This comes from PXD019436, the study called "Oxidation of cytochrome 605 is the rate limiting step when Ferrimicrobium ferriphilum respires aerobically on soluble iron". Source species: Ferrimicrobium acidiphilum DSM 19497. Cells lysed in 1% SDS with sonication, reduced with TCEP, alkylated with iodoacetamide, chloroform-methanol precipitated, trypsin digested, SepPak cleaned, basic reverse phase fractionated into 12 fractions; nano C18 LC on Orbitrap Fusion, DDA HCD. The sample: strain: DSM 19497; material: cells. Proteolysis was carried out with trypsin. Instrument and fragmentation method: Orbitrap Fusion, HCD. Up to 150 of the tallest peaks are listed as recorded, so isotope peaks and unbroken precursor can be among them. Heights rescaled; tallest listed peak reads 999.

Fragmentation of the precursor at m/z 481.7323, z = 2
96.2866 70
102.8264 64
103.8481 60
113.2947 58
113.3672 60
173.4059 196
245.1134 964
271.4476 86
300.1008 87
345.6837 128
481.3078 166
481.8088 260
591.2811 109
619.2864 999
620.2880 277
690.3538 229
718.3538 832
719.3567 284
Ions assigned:
- y2, 245.1134
- b5, 619.2864
- b6, 718.3538
- a6, 690.3538
- b5+i, 620.2880
- b6+i, 719.3567
Sequence: AFRDEVPE
P(correct): 60%
Other possibilities: none close
Measured neutral mass: 961.450 Da